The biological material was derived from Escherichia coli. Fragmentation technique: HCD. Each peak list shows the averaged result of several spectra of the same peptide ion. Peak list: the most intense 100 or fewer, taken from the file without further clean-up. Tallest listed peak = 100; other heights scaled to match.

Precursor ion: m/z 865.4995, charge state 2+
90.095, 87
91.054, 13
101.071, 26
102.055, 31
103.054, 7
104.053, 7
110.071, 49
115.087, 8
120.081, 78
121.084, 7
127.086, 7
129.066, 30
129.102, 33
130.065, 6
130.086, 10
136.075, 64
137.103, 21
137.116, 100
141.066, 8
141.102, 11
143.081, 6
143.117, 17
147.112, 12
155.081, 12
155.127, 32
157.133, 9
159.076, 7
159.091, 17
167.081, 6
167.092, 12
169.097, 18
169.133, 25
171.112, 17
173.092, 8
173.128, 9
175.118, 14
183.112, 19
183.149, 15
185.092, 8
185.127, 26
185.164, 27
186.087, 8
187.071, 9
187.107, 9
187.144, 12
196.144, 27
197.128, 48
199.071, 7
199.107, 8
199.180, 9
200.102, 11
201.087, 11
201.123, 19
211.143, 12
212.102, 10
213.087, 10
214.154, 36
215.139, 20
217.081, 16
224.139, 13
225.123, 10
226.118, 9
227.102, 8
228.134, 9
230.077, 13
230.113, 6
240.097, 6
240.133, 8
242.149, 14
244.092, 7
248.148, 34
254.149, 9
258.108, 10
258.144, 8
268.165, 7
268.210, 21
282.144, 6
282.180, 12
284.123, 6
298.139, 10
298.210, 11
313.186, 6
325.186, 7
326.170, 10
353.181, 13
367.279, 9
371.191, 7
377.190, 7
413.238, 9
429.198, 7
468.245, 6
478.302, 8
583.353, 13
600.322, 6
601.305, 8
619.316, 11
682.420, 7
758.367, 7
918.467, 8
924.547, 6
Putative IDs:
1) QIEK(+8)EAVEIVSEVLK(+8) (0.99)
Modifications: a heavy SILAC label on K4 and a heavy SILAC label on K15; Share of listed intensity explained: 23%; Protein match: Phosphoglucomutase (pgm, P36938); Residues: 530-544; Organism: Escherichia coli; Residues whose order the peaks leave open: Q1-I2, K4-V7, S11-E12
Fragment assignments: 137.116 is y1-H2O | 214.154 is a2 | 155.127 is y1 | 102.055 is Imm-E | 101.071 is a1 | 268.210 is y2 | 242.149 is b2 | 583.353 is y5 | 224.139 is b2-H2O | 353.181 is b3-H2O | 619.316 is b5-NH3 | 225.123 is b2-NH3 | 367.279 is y3 | 918.467 is b8-NH3 | 478.302 is y4-H2O | 682.420 is y6 | 371.191 is b3 | 924.547 is y8 | 468.245 is b8²⁺